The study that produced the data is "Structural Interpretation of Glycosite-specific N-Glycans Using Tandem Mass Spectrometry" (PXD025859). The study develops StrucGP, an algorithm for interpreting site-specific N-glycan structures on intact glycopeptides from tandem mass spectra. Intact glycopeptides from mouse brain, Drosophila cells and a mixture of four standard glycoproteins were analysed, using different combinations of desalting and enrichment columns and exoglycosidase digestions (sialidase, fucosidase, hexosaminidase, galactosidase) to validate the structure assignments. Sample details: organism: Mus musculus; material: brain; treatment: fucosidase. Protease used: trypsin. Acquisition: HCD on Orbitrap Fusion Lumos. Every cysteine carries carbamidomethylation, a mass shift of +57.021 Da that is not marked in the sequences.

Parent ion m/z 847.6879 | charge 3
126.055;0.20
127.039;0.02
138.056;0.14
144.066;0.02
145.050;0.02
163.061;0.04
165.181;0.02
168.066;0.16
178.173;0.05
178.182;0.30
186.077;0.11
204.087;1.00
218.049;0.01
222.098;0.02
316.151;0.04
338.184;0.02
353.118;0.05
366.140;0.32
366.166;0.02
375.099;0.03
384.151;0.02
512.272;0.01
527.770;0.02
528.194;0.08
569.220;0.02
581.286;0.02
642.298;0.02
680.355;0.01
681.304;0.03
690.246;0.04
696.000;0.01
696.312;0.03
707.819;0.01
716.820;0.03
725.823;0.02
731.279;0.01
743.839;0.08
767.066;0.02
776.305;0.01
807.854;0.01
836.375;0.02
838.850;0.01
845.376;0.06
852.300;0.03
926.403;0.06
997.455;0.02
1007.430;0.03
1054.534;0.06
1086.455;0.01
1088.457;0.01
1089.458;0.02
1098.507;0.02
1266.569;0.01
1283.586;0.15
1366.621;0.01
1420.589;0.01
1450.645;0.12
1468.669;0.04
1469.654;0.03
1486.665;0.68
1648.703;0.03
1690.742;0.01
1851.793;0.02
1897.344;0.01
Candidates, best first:
#1 N(HexNAc3Hex4)ATGMEVGWYR, fairly high
Error: +6.3 ppm; Intensity explained: 66%; Cleavages seen: 5 of 10; Residues whose order the peaks leave open: N1-A2, G4-E6, G8-W9, Y10-R11
Peak labels: 204.087 = ox HexNAc, 1486.665 = Y1, 366.140 = ox HexHexNAc, 168.066 = ox HexNAc-2H2O, 1283.586 = Y0, 138.056 = ox HexNAc fragment, 186.077 = ox HexNAc-H2O, 743.839 = Y1²⁺, 528.194 = ox Hex2HexNAc, 845.376 = Y2²⁺, 926.403 = Y3²⁺, 1007.430 = Y4²⁺, 642.298 = Y0²⁺, 581.286 = y4, 1851.793 = Y3, 1098.507 = y9, 144.066 = ox HexNAc fragment, 338.184 = y2, 997.455 = y8, 1088.457 = Y5²⁺, 680.355 = y5